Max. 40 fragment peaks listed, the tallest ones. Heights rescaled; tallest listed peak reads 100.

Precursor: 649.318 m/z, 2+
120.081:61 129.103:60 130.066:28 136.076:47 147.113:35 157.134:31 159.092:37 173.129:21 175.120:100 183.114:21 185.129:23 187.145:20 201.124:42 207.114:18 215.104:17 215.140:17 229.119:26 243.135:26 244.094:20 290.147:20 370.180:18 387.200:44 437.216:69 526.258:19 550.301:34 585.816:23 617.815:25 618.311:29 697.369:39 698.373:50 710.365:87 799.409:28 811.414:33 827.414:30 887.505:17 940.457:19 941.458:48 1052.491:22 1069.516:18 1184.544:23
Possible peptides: {"C(pyrocam)ILEAQNVPDR": "50%"}
Measured neutral mass: 1296.621 Da
Ion assignments:
ion	m/z
y1	175.120
y2	290.147
y3	387.200
y7	799.409
b3	370.180
y6-H2O	710.365

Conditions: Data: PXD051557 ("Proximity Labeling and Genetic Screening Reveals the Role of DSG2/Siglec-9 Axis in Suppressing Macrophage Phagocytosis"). The sample originates from Homo sapiens. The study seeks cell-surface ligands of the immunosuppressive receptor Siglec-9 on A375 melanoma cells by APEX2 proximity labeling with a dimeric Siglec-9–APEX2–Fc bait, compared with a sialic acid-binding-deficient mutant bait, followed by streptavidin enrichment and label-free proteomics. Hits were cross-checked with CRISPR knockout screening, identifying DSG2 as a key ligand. Recorded for this sample: strain: A375 melanoma cell line; material: cells; extract: streptavidin enrichment of biotinylated proteins. Proteolytic enzyme: trypsin. The spectra come from Q Exactive, and fragmentation was by HCD.